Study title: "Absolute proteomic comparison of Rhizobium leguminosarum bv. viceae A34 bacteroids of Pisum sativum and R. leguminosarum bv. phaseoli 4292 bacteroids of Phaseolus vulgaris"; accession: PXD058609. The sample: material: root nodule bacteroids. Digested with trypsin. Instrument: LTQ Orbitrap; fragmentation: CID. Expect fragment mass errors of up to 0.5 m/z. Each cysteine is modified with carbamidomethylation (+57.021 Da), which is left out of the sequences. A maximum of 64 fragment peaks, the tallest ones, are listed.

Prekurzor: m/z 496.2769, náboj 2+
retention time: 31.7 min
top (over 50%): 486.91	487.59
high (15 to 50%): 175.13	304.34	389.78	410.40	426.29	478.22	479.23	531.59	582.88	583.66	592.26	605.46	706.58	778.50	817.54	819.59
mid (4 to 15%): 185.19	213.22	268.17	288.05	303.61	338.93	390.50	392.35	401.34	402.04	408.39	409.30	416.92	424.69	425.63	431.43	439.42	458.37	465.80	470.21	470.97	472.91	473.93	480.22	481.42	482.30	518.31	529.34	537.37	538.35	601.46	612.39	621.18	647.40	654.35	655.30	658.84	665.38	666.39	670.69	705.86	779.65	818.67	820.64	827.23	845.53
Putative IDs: {"ATLTSQSGVK": 0.99}
Mods: none; Molecular formula: C41H74N12O16; Monoisotopic mass: 990.5346 Da; Precursor error: +4.7 ppm; Matched intensity: 27%; Measured neutral mass: 990.539 Da; Order not fixed by the main ion series: A1-T2, S7-V9
Peak labels: 268.17 (b(3)-H2O), 390.50 (y(4)), 410.40 (y(8)++), 487.59 (precursor-H2O++), 518.31 (y(5)), 605.46 (y(6)), 706.58 (y(7)), 817.54 (a(9)), 819.59 (y(8)), 820.64 (y(8) isotope), 845.53 (b(9))